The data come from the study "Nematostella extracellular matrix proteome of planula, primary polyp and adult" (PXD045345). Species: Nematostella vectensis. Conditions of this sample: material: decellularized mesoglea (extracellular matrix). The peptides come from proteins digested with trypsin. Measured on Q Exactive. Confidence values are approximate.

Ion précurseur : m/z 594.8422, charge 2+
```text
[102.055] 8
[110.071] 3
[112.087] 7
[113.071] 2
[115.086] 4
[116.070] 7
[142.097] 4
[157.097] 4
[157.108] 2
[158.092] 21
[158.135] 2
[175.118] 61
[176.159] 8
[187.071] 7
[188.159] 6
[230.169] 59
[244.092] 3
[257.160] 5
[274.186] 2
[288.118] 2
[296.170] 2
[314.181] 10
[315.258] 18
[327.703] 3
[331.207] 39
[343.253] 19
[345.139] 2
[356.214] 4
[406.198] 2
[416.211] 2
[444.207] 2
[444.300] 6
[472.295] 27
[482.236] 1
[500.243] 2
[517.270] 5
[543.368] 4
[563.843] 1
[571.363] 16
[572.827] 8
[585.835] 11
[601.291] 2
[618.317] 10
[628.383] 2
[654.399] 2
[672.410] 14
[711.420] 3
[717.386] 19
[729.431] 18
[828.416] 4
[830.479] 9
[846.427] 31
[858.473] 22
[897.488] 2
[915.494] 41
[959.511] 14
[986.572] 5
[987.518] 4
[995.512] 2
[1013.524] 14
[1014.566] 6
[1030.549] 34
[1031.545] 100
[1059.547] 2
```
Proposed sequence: [+229.1629]-IEVTGEGVR
Confidence in the match: high, 99%
Mods: a TMT 6/10/11-plex tag on the N-terminus | Monoisotopic mass: 1187.6713 Da | Cleavages seen: 8 of 8 | Source protein: sulfite oxidase (NEMVEDRAFT_v1g228729, A7RTU7) | Observed mass: 1187.670 Da | Residues the ladder does not order: none
Assigned peaks: y_1 at 175.118; y_2 at 274.186; y_3 at 331.207; y_5 at 517.270; y_6 at 618.317; y_7 at 717.386; y_8 at 846.427; b_1 at 343.253; b_2 at 472.295; b_3 at 571.363; b_4 at 672.410; b_5 at 729.431; b_6 at 858.473; b_7 at 915.494; b_8 at 1014.566; y_1-H2O at 157.108; y_1-NH3 at 158.092; y_2-NH3 at 257.160; y_3-NH3 at 314.181; y_5-NH3 at 500.243; y_6-NH3 at 601.291; y_8-H2O at 828.416; b_4-H2O at 654.399; b_5-H2O at 711.420; b_7-H2O at 897.488; a_1 at 315.258; a_2 at 444.300; a_3 at 543.368; a_6 at 830.479; a_8 at 986.572; parent-H2O++ at 585.835; internal-GV at 157.097; internal-GE at 187.071; internal-GEG at 244.092; internal-TGE at 288.118; internal-TGEG at 345.139; E immonium at 102.055; R-NH3 immonium at 112.087; cleaved tag at 230.169